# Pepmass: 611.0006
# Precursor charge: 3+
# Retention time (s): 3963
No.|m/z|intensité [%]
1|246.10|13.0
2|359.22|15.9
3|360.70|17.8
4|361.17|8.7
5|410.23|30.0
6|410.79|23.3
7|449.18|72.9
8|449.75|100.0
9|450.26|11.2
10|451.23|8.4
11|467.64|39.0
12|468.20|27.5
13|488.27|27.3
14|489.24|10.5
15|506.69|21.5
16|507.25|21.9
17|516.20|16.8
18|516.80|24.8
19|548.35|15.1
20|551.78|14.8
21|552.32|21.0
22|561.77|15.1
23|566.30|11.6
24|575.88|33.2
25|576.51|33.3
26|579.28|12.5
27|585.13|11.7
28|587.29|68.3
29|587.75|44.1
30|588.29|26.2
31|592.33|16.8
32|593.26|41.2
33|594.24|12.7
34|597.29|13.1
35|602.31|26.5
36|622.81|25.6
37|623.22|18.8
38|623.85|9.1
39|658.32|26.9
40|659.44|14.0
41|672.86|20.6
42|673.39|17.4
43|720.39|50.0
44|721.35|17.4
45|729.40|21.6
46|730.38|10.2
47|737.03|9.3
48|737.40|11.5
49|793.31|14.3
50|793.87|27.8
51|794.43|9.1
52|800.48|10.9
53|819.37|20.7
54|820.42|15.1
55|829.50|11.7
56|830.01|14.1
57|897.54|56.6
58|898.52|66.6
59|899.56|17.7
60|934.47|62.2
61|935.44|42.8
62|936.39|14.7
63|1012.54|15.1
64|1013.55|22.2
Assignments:
m/z 246.10: y2
m/z 359.22: y3
m/z 488.27: y4
m/z 658.32: y6
m/z 729.40: y7
m/z 800.48: y8
m/z 897.54: y9
m/z 449.75: y9^2+
m/z 1012.54: y10
m/z 506.69: y10^2+
m/z 592.33: b3
m/z 720.39: b4
m/z 819.37: b5
m/z 934.47: b6
m/z 516.20: b7^2+
m/z 551.78: b8^2+
m/z 587.75: b9^2+
m/z 622.81: b10^2+
m/z 672.86: b11^2+
m/z 737.03: b12^2+
m/z 793.87: b13^2+
m/z 1013.55: b7-H2O
m/z 489.24: y4 isotope
m/z 659.44: y6 isotope
m/z 721.35: b4 isotope
m/z 730.38: y7 isotope
m/z 935.44: b6 isotope
Call: (+304.21)-TGEQVDPAAAVELAR
Posterior probability: 99%
PTMs: a TMTpro tag on the N-terminus
Molecular formula: C72[13C]7H132N20[15N]2O27
Calculated monoisotopic mass: 1829.9808 Da
Intensity explained: 46%
Protein's organism: Streptomyces formicae
Stretches of unproven order: T1-E3, A14-R15

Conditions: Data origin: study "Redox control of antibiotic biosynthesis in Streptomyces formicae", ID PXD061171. The sample originates from Streptomyces formicae. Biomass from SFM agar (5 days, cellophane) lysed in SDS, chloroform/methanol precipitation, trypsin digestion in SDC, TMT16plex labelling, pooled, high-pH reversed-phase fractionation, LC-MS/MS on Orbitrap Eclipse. The sample: material: whole-cell biomass; medium: SFM agar; time: 5 days growth. Digestion protease: trypsin. Instrument: Orbitrap Eclipse; fragmentation: CID. The fragment scans are low resolution (about ±0.5 m/z).